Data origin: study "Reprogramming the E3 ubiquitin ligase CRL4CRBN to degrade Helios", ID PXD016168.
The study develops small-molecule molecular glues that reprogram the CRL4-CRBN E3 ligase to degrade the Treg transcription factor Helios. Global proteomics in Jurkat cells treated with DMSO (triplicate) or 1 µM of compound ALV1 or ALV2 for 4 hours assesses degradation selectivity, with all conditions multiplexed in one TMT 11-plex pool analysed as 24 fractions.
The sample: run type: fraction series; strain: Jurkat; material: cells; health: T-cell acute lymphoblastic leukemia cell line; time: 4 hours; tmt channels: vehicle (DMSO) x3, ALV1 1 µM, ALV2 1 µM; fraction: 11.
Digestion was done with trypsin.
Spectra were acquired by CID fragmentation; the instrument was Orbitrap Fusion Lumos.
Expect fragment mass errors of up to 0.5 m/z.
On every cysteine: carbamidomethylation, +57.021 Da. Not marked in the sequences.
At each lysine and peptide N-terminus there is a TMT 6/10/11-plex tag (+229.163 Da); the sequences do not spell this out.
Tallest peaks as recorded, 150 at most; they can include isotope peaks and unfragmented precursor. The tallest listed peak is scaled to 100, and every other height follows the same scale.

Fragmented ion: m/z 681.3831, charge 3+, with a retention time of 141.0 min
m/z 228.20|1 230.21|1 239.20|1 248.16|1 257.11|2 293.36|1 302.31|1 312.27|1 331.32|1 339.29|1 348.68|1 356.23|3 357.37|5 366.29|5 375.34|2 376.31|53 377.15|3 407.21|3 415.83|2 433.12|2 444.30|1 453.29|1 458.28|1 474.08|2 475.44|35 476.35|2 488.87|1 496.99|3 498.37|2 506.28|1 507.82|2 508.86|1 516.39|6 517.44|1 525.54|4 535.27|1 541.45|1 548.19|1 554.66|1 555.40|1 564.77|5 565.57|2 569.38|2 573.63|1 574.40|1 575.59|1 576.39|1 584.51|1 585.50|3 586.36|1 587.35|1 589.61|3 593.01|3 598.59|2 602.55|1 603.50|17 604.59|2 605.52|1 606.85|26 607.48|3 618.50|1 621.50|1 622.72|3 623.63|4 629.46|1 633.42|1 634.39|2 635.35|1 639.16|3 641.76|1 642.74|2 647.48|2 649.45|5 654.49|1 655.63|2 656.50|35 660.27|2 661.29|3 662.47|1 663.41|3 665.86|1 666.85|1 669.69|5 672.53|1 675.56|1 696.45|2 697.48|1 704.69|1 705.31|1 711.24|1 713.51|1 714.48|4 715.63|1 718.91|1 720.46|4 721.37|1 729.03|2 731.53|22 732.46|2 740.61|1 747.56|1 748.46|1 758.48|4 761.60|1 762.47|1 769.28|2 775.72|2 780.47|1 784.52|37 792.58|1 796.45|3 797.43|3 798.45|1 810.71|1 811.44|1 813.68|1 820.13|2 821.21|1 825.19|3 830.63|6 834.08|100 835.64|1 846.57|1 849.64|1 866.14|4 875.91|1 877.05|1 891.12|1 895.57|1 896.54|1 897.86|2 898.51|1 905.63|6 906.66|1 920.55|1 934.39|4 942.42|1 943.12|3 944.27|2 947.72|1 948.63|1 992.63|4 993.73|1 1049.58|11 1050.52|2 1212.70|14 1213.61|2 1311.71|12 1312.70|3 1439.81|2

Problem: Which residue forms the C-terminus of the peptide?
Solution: Residue: lysine (K).

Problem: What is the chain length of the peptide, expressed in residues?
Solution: Peptide length = 14 residues.

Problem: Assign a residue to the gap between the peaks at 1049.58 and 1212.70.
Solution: Gap of 163.12 observed, consistent with residue mass 163.06 for tyrosine (Y).

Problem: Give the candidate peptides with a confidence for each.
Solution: TLGQEFSGYVQQVK
Posterior probability: 0.99
Alternative assignments: none found

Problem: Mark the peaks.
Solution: 366.29 y4++ | 376.31 y1+ | 377.15 y1+ isotope | 415.83 y5++ | 475.44 y2+ | 476.35 y2+ isotope | 496.99 b7++ | 516.39 b8-H2O++ | 525.54 b8++ | 569.38 y8++ | 585.50 y3-H2O+ | 586.36 y3-H2O+ isotope | 603.50 y3+ | 604.59 y3+ isotope | 606.85 b9++ | 647.48 b10-H2O++ | 656.50 b10++ | 714.48 y4-NH3+ | 715.63 y4-NH3+ isotope | 720.46 b11++ | 731.53 y4+ | 732.46 y4+ isotope | 758.48 b5+ | 784.52 b12++ | 830.63 y5+ | 834.08 b13++ | 905.63 b6+ | 906.66 b6+ isotope | 992.63 b7+ | 1049.58 b8+ | 1050.52 b8+ isotope | 1212.70 b9+ | 1213.61 b9+ isotope | 1311.71 b10+ | 1312.70 b10+ isotope

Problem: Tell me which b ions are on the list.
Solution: b5, b6, b7, b8, b9, b10, b11, b12 and b13.

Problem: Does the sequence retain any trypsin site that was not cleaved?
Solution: Missed sites: 0.